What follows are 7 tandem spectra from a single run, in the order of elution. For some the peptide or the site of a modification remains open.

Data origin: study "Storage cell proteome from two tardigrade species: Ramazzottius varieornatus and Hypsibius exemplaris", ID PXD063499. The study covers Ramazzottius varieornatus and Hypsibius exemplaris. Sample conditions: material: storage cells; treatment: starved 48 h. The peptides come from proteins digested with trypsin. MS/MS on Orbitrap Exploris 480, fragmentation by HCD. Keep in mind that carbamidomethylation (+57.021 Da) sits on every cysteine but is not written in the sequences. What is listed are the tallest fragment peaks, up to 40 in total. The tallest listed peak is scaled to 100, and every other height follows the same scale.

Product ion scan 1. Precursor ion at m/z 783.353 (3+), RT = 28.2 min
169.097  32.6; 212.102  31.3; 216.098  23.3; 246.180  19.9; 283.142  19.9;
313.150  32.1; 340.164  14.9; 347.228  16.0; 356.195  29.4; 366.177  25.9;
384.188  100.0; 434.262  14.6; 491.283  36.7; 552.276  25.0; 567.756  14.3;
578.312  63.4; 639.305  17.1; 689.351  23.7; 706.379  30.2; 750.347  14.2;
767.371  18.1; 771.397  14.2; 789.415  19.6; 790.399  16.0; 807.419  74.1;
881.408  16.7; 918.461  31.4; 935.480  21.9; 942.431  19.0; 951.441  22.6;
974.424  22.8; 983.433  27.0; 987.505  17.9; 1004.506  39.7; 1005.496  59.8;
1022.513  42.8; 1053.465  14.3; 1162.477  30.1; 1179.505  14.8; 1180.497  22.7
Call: APNTPASGANGDGS(-h2o)M(ox)SQTQSGSTVK 45%; APNTPASGANGDGSM(ox)S(-h2o)QTQSGSTVK 25%; APNTPASGANGD(-h2o)GSM(ox)SQTQSGSTVK 20%
The site of the modification is ambiguous.
Protein: Protease 1 (P15636); Position in protein: 287-311
What each peak is (best match): 246.180 is y2+, 347.228 is y3+, 434.262 is y4+, 491.283 is y5+, 578.312 is y6+, 706.379 is y7+, 807.419 is y8+, 935.480 is y9+, 1022.513 is y10+, 169.097 is b2+, 283.142 is b3+, 384.188 is b4+, 552.276 is b6+, 639.305 is b7+, 767.371 is b9+, 881.408 is b10+, 1053.465 is b12+, 1179.505 is b14+, 689.351 is y7-NH3+, 789.415 is y8-H2O+, 790.399 is y8-NH3+, 918.461 is y9-NH3+, 1004.506 is y10-H2O+, 1005.496 is y10-NH3+, 974.424 is y21-NH3++, 366.177 is b4-H2O+, 750.347 is b9-NH3+, 1162.477 is b14-NH3+, 356.195 is a4+, 212.102 is int(PN), 216.098 is int(NT), 313.150 is int(PNT)

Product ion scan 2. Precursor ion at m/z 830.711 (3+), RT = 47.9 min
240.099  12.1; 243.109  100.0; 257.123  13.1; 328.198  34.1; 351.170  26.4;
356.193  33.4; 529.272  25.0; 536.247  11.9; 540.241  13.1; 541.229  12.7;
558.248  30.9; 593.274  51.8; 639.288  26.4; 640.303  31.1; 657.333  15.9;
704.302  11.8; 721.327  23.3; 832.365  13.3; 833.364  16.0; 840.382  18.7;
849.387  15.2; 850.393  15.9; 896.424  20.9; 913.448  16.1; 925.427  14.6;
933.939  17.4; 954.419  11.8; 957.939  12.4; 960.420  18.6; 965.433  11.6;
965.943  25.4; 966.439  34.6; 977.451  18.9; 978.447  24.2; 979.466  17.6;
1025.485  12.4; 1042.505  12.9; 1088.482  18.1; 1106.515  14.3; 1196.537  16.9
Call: AGNLSDPGQGGNQWQQQQGGQGM(ox)K picked at isotope +3 99%
Bond coverage: 12 of 23; Protein: Uncharacterized protein (RvY_12590, A0A1D1VQH0); Position in protein: 45-68; Order not fixed by the main ion series: A1-N3, S5-D6, P7-Q9, N12-Q13, W14-Q15, G20-Q21, G22-K24
What each peak is: 351.170 is y3+, 536.247 is y5+, 593.274 is y6+, 721.327 is y7+, 849.387 is y8+, 977.451 is y9+, 965.433 is y18++, 243.109 is b3+, 356.193 is b4+, 558.248 is b6+, 840.382 is b9+, 954.419 is b11+, 1196.537 is b13+, 529.272 is y6-CH4SO+, 657.333 is y7-CH4SO+, 704.302 is y7-NH3+, 832.365 is y8-NH3+, 913.448 is y9-CH4SO+, 960.420 is y9-NH3+, 1088.482 is y10-NH3+, 540.241 is b6-H2O+, 541.229 is b6-NH3+, 328.198 is a4+, 257.123 is int(QQ), 833.364 is y8-NH3+ 13C, 850.393 is y8+ 13C, 965.943 is y18++ 13C, 966.439 is y18++ 13C2, 978.447 is y9+ 13C

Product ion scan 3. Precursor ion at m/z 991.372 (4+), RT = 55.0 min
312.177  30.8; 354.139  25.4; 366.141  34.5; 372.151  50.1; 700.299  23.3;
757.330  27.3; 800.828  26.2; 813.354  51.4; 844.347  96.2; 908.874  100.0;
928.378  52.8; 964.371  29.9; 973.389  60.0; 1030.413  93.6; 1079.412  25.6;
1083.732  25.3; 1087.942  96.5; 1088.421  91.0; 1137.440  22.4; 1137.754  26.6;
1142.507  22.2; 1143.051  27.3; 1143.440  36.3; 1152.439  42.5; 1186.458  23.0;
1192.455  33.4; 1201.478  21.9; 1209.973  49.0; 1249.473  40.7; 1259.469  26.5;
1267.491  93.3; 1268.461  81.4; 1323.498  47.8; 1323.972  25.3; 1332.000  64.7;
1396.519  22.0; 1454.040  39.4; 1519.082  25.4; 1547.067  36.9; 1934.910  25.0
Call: N(deam)SSTFGSWGEDEEDDEDNEESSNREADDNEEEHR picked at isotope +2 85%; NSSTFGSWGEDEEDDEDNEESSNREADDNEEEHR picked at isotope +3 5%
The 1 Da shift has two readings: isotope or deamidation.
Bond coverage: 19 of 33; Protein: Vitellogenin domain-containing protein (RvY_01091-1, A0A1D1UL60); Position in protein: 1064-1097; Order not fixed by the main ion series: N1-W8, G9-E10, R24-E25, A26-D27, N29-E32, H33-R34
What each peak is (best match): 312.177 is y2+, 813.354 is y6+, 928.378 is y7+, 372.151 is y9+++, 700.299 is y11++, 757.330 is y12++, 800.828 is y13++, 844.347 is y14++, 908.874 is y15++, 973.389 is y16++, 1030.413 is y17++, 1087.942 is y18++, 1152.439 is y19++, 1209.973 is y20++, 1267.491 is y21++, 1332.000 is y22++, 1396.519 is y23++, 1454.040 is y24++, 1547.067 is y26++, 964.371 is y16-H2O++, 1079.412 is y18-NH3++, 1143.440 is y19-H2O++, 1323.498 is y22-NH3++

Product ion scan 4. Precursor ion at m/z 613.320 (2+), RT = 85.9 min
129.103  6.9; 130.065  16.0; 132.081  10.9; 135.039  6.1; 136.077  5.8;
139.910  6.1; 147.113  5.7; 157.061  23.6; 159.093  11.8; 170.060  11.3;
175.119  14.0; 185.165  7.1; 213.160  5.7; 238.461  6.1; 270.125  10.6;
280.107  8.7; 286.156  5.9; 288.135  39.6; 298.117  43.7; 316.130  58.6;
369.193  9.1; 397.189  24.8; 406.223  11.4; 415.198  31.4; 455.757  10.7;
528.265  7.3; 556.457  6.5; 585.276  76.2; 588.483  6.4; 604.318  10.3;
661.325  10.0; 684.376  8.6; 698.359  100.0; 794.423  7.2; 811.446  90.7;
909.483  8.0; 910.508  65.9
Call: EWVILGHSER 99%
Bond coverage: 5 of 9; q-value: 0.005; Peptide ends: one end was not made by the enzyme; Order not fixed by the main ion series: E1-W2, G6-E9
What each peak is: 175.119 is y1+, 585.276 is y5+, 698.359 is y6+, 811.446 is y7+, 406.223 is y7++, 910.508 is y8+, 455.757 is y8++, 316.130 is b2+, 415.198 is b3+, 794.423 is y7-NH3+, 298.117 is b2-H2O+, 397.189 is b3-H2O+, 288.135 is a2+, 604.318 is parent-H2O++, 185.165 is int(VI-CO), 213.160 is int(VI), 286.156 is int(WV), 159.093 is imm W

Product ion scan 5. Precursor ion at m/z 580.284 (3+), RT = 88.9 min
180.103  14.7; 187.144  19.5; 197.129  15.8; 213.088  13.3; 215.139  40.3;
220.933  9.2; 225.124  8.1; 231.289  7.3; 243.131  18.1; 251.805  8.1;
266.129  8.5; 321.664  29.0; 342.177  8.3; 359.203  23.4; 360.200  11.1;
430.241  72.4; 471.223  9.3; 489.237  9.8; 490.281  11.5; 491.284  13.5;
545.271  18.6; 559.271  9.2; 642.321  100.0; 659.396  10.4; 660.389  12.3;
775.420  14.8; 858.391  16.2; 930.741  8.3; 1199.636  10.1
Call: ELYTLLM(ox)TDPDAPSR picked at isotope +1 90%
Bond coverage: 6 of 14; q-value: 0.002; Protein: Uncharacterized protein (RvY_08691-1, A0A1D1V6R2); Position in protein: 90-104; Order not fixed by the main ion series: E1-L2, Y3-M7, T8-D9, P13-R15
What each peak is: 359.203 is y3+, 180.103 is y3++, 430.241 is y4+, 545.271 is y5+, 642.321 is y6+, 321.664 is y6++, 858.391 is y8+, 243.131 is b2+, 342.177 is y3-NH3+, 225.124 is b2-H2O+, 489.237 is b4-H2O+, 215.139 is a2+, 213.088 is int(DP), 491.284 is int(LYTL)

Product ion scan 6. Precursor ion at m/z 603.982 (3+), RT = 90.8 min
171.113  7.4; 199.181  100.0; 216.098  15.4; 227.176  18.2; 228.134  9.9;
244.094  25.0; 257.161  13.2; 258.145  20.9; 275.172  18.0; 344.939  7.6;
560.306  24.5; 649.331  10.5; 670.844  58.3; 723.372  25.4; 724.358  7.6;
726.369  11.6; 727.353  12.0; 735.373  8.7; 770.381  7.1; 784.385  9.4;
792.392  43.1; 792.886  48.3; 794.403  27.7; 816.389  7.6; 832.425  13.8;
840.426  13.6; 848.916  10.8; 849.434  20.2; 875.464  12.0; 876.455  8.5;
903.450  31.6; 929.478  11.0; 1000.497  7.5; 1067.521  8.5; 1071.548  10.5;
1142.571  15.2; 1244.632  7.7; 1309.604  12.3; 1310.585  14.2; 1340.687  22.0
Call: no reliable match

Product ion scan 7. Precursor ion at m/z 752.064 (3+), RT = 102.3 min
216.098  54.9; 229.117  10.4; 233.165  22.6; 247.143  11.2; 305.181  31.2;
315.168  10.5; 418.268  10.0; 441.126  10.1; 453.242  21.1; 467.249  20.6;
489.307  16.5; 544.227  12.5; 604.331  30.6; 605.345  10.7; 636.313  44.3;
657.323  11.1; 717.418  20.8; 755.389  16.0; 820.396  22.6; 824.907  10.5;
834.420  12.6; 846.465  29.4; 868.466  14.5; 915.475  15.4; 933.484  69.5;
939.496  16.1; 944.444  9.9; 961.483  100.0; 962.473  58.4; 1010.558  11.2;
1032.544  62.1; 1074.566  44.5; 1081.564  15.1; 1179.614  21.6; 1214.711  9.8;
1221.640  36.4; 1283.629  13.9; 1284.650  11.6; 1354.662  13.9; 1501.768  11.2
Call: VAQEHAPSIVFIDEIDAIGTK picked at isotope +1 99%
Bond coverage: 12 of 20; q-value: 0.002; Protein: AAA+ ATPase domain-containing protein (RvY_15822-1, A0A1D1VXE4); Position in protein: 275-295; Order not fixed by the main ion series: V1-A6, P7-S8, G19-K21
What each peak is: 305.181 is y3+, 418.268 is y4+, 489.307 is y5+, 604.331 is y6+, 717.418 is y7+, 846.465 is y8+, 961.483 is y9+, 1074.566 is y10+, 1221.640 is y11+, 636.313 is b6+, 820.396 is b8+, 933.484 is b9+, 467.249 is b9++, 1032.544 is b10+, 1179.614 is b11+, 944.444 is y9-NH3+, 915.475 is b9-H2O+, 229.117 is int(ID), 247.143 is int(VF)